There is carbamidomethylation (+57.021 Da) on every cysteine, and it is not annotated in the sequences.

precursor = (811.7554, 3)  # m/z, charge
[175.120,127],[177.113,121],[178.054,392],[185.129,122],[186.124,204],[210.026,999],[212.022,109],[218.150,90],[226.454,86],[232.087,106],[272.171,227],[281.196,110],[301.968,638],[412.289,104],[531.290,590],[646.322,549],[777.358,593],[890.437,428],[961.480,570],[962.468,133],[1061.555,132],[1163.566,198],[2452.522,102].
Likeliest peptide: KIIGIDLGTTNSCVAIMDGTTPR
Estimated probability: 0.90
Alternatives: nothing close
Molecular formula: C102H177N29O35S2 | Explained intensity: 49% | Bond coverage: 8 of 22 | Precursor neutral mass: 2432.244 Da | Termini: one end was not made by the enzyme
Assignments:
[175.120,127] "y1",[177.113,121] "none",[178.054,392] "none",[185.129,122] "internal AI",[186.124,204] "none",[210.026,999] "none",[212.022,109] "none",[218.150,90] "none",[226.454,86] "none",[232.087,106] "none",[272.171,227] "y2",[281.196,110] "none",[301.968,638] "none",[412.289,104] "b4",[531.290,590] "y5",[646.322,549] "y6",[777.358,593] "y7",[890.437,428] "y8",[961.480,570] "y9",[962.468,133] "none",[1061.555,132] "none",[1163.566,198] "none",[2452.522,102] "none".

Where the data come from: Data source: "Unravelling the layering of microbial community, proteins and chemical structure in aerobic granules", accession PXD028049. Proteins were subjected to digestion with trypsin. Analysis was carried out on Q Exactive HF.